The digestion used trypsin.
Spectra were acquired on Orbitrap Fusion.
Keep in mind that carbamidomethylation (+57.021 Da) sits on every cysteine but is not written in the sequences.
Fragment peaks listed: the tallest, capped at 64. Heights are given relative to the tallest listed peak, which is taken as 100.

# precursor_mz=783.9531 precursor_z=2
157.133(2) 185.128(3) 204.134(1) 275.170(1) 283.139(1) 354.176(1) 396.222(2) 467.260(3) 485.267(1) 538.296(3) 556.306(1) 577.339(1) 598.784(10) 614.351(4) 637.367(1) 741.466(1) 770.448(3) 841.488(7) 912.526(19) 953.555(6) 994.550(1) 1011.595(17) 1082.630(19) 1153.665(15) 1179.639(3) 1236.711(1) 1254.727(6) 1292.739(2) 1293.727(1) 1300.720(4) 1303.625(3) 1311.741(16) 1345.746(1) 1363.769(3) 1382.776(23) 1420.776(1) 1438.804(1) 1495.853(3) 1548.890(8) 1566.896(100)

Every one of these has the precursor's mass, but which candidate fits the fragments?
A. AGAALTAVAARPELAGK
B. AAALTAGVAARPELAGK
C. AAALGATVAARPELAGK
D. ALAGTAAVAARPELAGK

The peptide is ALAGTAAVAARPELAGK (D). Per candidate, the matched b and y ions number 16 for A, 14 for B, 14 for C and 22 for D.

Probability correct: 99%
Matched peaks:
m/z 157.133: a2
m/z 185.128: b2
m/z 204.134: y2
m/z 275.170: y3
m/z 396.222: b5-H2O
m/z 467.260: b6-H2O
m/z 485.267: b6
m/z 538.296: b7-H2O
m/z 556.306: b7
m/z 577.339: y12(2+)
m/z 614.351: y6
m/z 637.367: b8-H2O
m/z 770.448: y7
m/z 841.488: y8
m/z 912.526: y9
m/z 953.555: b11
m/z 994.550: y10-NH3
m/z 1011.595: y10
m/z 1082.630: y11
m/z 1153.665: y12
m/z 1179.639: b13
m/z 1236.711: y13-H2O
m/z 1254.727: y13
m/z 1292.739: b14
m/z 1293.727: y14-H2O
m/z 1311.741: y14
m/z 1345.746: b15-H2O
m/z 1363.769: b15
m/z 1382.776: y15
m/z 1420.776: b16
m/z 1495.853: y16
m/z 1566.896: p